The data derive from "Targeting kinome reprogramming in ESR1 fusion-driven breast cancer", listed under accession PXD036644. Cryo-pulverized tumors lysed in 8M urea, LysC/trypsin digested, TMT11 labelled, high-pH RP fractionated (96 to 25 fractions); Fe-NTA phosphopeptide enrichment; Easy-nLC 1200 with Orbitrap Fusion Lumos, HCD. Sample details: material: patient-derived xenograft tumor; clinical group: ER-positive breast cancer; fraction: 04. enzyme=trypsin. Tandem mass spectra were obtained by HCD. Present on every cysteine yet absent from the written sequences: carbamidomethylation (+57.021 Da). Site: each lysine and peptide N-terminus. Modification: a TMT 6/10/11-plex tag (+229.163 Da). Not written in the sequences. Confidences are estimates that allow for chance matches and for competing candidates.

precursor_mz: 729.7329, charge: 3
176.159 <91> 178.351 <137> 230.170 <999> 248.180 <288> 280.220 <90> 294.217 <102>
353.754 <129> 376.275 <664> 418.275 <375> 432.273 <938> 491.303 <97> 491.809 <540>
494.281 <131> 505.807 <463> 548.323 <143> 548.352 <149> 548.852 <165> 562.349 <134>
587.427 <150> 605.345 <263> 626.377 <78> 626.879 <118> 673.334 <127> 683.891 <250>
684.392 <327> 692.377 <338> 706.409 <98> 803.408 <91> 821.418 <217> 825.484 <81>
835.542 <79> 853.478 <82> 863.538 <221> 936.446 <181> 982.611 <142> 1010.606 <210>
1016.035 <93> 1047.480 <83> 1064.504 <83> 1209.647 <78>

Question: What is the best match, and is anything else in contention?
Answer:
1) KFEFIQDESGGDK (0.99)

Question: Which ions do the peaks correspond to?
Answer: {"230.170": "tag ion", "432.273": "b3 2+", "376.275": "y1", "505.807": "b4 2+", "692.377": "y5", "684.392": "b7 2+ M+1", "605.345": "y4", "683.891": "b7 2+", "863.538": "b3", "821.418": "y6", "1010.606": "b4", "936.446": "y7", "587.427": "b1", "548.323": "y3", "982.611": "a4", "562.349": "b5 2+", "626.879": "b6 2+ M+1", "294.217": "b1 2+", "491.303": "y2", "803.408": "y6-H2O", "1064.504": "y8", "1047.480": "y8-NH3", "835.542": "a3", "626.377": "b6 2+"}